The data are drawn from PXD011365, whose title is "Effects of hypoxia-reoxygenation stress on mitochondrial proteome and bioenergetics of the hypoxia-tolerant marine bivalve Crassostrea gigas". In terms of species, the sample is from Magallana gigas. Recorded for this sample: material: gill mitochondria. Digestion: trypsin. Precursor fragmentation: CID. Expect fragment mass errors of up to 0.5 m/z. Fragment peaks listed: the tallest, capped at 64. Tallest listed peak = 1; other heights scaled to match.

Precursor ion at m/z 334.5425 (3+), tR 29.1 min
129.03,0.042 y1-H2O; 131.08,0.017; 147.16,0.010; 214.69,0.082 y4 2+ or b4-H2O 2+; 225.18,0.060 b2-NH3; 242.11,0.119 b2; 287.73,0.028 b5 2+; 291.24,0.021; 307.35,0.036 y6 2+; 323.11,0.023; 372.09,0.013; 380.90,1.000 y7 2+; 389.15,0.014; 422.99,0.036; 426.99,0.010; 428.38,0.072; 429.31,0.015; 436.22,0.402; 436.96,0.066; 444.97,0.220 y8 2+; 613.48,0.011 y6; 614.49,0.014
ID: IQFGKPLAK - 0.99
Modified residues: none
Elemental formula: C48H80N12O11
Error: -1.3 ppm
Share of listed intensity explained: 69%
Backbone bonds with an ion: 4 of 8
Measured neutral mass: 1000.606 Da